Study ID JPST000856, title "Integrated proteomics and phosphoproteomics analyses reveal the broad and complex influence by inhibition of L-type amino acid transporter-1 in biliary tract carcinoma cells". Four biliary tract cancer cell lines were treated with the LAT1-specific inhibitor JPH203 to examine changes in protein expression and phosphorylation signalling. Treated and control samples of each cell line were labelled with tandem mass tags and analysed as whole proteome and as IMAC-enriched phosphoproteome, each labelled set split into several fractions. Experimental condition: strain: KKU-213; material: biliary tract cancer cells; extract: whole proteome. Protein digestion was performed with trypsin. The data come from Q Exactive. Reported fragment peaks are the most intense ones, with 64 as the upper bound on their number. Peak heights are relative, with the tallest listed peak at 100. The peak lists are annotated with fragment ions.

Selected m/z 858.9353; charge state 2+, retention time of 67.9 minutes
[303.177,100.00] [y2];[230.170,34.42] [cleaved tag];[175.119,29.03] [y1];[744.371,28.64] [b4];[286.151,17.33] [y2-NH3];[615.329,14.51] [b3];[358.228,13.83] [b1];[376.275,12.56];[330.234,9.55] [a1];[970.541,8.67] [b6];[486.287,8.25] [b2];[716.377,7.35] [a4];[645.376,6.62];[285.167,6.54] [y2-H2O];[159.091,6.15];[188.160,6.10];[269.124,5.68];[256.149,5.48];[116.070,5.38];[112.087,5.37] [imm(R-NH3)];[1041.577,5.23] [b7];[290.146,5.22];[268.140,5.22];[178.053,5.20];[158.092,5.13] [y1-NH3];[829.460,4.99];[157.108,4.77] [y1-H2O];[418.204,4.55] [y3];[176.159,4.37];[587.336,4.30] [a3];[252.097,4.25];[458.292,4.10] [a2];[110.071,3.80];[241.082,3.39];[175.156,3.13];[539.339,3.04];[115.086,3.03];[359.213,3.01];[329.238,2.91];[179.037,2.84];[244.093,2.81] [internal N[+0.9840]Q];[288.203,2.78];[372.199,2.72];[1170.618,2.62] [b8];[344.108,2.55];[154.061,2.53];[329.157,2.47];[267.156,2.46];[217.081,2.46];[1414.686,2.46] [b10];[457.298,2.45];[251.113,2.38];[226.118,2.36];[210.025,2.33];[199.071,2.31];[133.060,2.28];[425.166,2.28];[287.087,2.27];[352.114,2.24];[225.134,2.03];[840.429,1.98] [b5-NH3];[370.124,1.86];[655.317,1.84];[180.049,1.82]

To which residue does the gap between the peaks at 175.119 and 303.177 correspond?
Peak-to-peak difference 128.058; matches glutamine (Q), residue mass 128.059.

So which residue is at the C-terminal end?
R, arginine.

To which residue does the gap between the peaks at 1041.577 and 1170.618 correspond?
It works out to 129.041, which fits glutamate (E) (residue mass 129.043).

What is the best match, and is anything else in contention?
[+229.1629]-QQEELLAEEN[+0.9840]QR
Certainty: 0.99

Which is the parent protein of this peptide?
Plectin (PLEC, Q15149), residues 2719 to 2730.

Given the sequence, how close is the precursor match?
The calculated m/z equals 858.9337; accordingly, the error equals +1.8 ppm.